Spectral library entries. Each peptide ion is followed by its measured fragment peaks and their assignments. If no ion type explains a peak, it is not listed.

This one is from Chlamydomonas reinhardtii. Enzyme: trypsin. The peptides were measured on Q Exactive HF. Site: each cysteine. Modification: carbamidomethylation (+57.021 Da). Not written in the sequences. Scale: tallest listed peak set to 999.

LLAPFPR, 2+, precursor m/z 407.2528
m/z = 120.0810, y = 409, assignment = imm. F | m/z = 175.1192, y = 172, assignment = y1 | m/z = 199.1806, y = 242, assignment = a2 | m/z = 217.1339, y = 25, assignment = internal PF-CO
m/z = 227.1752, y = 189, assignment = b2 | m/z = 245.1270, y = 50, assignment = internal PF | m/z = 255.1447, y = 167, assignment = y2-NH3 | m/z = 258.6507, y = 78, assignment = y4 2+
m/z = 272.1717, y = 86, assignment = y2 | m/z = 419.2381, y = 96, assignment = y3 | m/z = 516.2912, y = 999, assignment = y4 | m/z = 587.3326, y = 925, assignment = y5
m/z = 700.4095, y = 251, assignment = y6
P(correct): 0.99

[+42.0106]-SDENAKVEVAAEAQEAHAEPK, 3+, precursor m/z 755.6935
m/z = 244.1658, y = 163, assignment = y2 | m/z = 328.1872, y = 165, assignment = internal VEV | m/z = 338.1458, y = 47, assignment = internal EAH | m/z = 355.1996, y = 54, assignment = y3-H2O
m/z = 371.1921, y = 66, assignment = internal EVAA | m/z = 409.1832, y = 77, assignment = internal EAHA | m/z = 444.2447, y = 56, assignment = y4 | m/z = 458.2091, y = 67, assignment = b8 2+
m/z = 488.1639, y = 78, assignment = b4 | m/z = 559.1975, y = 291, assignment = b5 | m/z = 581.3085, y = 166, assignment = y5 | m/z = 652.3428, y = 248, assignment = y6
m/z = 687.2905, y = 51, assignment = b6 | m/z = 731.3497, y = 48, assignment = y14-H2O 2+ | m/z = 781.3843, y = 291, assignment = y7 | m/z = 786.3625, y = 429, assignment = b7
m/z = 891.4270, y = 51, assignment = y8-H2O | m/z = 892.4224, y = 243, assignment = y8-NH3 | m/z = 909.4333, y = 282, assignment = y8 | m/z = 915.4077, y = 999, assignment = b8
m/z = 980.4789, y = 93, assignment = y9 | m/z = 996.4673, y = 162, assignment = b9-H2O | m/z = 1014.4725, y = 145, assignment = b9 | m/z = 1068.4843, y = 110, assignment = b10-NH3
m/z = 1109.5190, y = 197, assignment = y10 | m/z = 1180.5580, y = 351, assignment = y11 | m/z = 1251.5833, y = 313, assignment = y12
P(correct): 0.99

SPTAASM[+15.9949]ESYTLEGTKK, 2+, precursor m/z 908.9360
m/z = 129.1025, y = 24, assignment = y1-H2O | m/z = 157.0972, y = 31, assignment = a2 | m/z = 185.0925, y = 37, assignment = b2 | m/z = 268.1295, y = 63, assignment = b3-H2O
m/z = 286.1391, y = 47, assignment = b3 | m/z = 339.1665, y = 102, assignment = b4-H2O | m/z = 357.1768, y = 75, assignment = b4 | m/z = 400.2179, y = 38, assignment = a5
m/z = 410.2035, y = 55, assignment = b5-H2O | m/z = 428.2150, y = 90, assignment = b5 | m/z = 433.2774, y = 144, assignment = y4 | m/z = 515.2462, y = 33, assignment = b6
m/z = 544.3093, y = 28, assignment = y5-H2O | m/z = 562.3186, y = 95, assignment = y5 | m/z = 675.4034, y = 95, assignment = y6 | m/z = 776.4523, y = 105, assignment = y7
m/z = 899.9282, y = 59, assignment = precursor-H2O 2+ | m/z = 939.5189, y = 151, assignment = y8 | m/z = 1026.5562, y = 368, assignment = y9 | m/z = 1155.5879, y = 369, assignment = y10
m/z = 1302.6205, y = 181, assignment = y11 | m/z = 1325.6581, y = 999, assignment = y12-CH4SO | m/z = 1389.6602, y = 903, assignment = y12 | m/z = 1396.6904, y = 662, assignment = y13-CH4SO
m/z = 1460.6940, y = 517, assignment = y13 | m/z = 1467.7367, y = 308, assignment = y14-CH4SO | m/z = 1632.7791, y = 203, assignment = y15 | m/z = 1816.8657, y = 147, assignment = precursor
P(correct): 0.99

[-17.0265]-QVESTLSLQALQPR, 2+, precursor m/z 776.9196
m/z = 175.1189, y = 39, assignment = y1 | m/z = 201.1235, y = 35, assignment = internal LS | m/z = 272.1716, y = 137, assignment = y2 | m/z = 340.1500, y = 100, assignment = b3
m/z = 400.2259, y = 110, assignment = y3 | m/z = 510.2208, y = 149, assignment = b5-H2O | m/z = 513.3149, y = 117, assignment = y4 | m/z = 584.3527, y = 143, assignment = y5
m/z = 712.4049, y = 162, assignment = y6 | m/z = 825.4904, y = 458, assignment = y7 | m/z = 912.5259, y = 999, assignment = y8
P(correct): 0.99

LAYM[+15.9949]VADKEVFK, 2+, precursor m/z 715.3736
m/z = 120.0809, y = 295, assignment = imm. F | m/z = 129.1020, y = 263, assignment = y1-H2O | m/z = 130.0862, y = 81, assignment = y1-NH3 | m/z = 136.0755, y = 204, assignment = imm. Y
m/z = 147.1126, y = 184, assignment = y1 | m/z = 185.1276, y = 216, assignment = b2 | m/z = 294.1809, y = 93, assignment = y2 | m/z = 393.2498, y = 141, assignment = y3
m/z = 431.2263, y = 151, assignment = b4-CH4SO | m/z = 495.2234, y = 843, assignment = b4 | m/z = 836.4528, y = 999, assignment = y7 | m/z = 935.5092, y = 857, assignment = y8
P(correct): 0.99